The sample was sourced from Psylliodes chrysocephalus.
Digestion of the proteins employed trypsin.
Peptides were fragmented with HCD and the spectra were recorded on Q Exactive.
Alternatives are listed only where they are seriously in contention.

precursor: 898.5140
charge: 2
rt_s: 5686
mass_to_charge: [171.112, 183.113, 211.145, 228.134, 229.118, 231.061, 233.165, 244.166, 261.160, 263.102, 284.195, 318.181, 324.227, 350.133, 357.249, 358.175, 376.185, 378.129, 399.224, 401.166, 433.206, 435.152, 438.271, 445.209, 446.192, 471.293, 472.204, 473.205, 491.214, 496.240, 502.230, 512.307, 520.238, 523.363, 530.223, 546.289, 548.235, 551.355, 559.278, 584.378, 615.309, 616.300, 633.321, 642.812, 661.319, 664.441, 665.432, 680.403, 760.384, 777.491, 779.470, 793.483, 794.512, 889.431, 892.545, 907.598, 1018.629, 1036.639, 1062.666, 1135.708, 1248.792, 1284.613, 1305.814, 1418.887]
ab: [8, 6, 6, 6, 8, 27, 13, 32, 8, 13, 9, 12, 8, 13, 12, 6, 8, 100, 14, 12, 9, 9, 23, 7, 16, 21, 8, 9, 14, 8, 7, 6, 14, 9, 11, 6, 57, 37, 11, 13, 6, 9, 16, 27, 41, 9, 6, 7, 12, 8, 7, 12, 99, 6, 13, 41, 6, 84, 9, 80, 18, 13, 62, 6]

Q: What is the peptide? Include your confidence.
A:
#1 DDFLGLVELPLLNLPK (confident)

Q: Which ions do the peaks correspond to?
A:
171.112,LG internal
211.145,LP internal
228.134,LN internal
229.118,VE internal
231.061,b2
233.165,FL-CO internal
244.166,y2
261.160,FL internal
263.102,DF internal
284.195,LGL internal
318.181,FLG internal
324.227,LPL internal
350.133,a3
357.249,y3
376.185,DFL internal
378.129,b3
399.224,GLVE internal
433.206,DFLG internal
438.271,PLLN internal
471.293,y4
473.205,b4-H2O
491.214,b4
520.238,a5
530.223,b5-H2O
548.235,b5
551.355,PLLNL internal
584.378,y5
633.321,a6
661.319,b6
760.384,b7
777.491,y7-NH3
794.512,y7
889.431,b8
907.598,y8
1018.629,y9-H2O
1036.639,y9
1135.708,y10
1248.792,y11
1305.814,y12
1418.887,y13

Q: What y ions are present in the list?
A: y2, y3, y4, y5, y7, y8, y9, y10, y11, y12 and y13.